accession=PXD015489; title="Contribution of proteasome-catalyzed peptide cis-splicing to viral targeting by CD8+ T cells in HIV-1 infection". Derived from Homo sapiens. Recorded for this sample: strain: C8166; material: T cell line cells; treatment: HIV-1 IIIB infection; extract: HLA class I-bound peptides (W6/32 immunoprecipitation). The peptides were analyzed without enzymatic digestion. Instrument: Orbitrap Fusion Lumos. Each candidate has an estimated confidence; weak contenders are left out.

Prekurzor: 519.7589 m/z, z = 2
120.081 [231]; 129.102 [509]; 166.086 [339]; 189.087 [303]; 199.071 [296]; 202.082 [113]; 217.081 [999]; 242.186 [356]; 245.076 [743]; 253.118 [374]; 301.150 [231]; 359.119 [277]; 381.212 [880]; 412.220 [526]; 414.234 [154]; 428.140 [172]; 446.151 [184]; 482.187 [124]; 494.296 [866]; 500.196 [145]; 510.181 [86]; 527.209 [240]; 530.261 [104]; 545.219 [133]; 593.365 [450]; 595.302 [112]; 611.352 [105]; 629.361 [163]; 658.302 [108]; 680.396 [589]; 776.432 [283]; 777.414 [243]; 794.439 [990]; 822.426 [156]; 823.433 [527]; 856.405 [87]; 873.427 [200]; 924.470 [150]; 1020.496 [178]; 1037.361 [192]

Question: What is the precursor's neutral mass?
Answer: The neutral mass is 1037.503 Da, from (m/z − 1.00728) × 2.

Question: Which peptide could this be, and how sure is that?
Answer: DENSVIKSF - very strong, 99%

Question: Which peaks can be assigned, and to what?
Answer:
mz,ion
166.086,y1 +F
253.118,y2 +S
381.212,y3 +K
494.296,y4 +I
593.365,y5 +V
680.396,y6 +S
794.439,y7 +N
245.076,b2 +DE
359.119,b3 +N
446.151,b4 +S
545.219,b5 +V
658.302,b6 +I
873.427,b8 +KS
776.432,y7-H2O
777.414,y7-NH3
428.140,b4-H2O
527.209,b5-H2O
856.405,b8-NH3
217.081,a2
202.082,int. NS
242.186,int. IK
301.150,int. NSV
414.234,int. NSVI
120.081,Imm-F

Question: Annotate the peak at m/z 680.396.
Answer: The peak at m/z 680.396 comes from y6, that is, the last 6 residues (SVIKSF), charge 1+.

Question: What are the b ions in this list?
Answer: b2, b3, b4, b5, b6 and b8.

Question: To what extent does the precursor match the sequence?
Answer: The expected m/z is 519.7587, making the error +0.3 ppm.

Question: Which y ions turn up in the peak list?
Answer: y1, y2, y3, y4, y5, y6 and y7.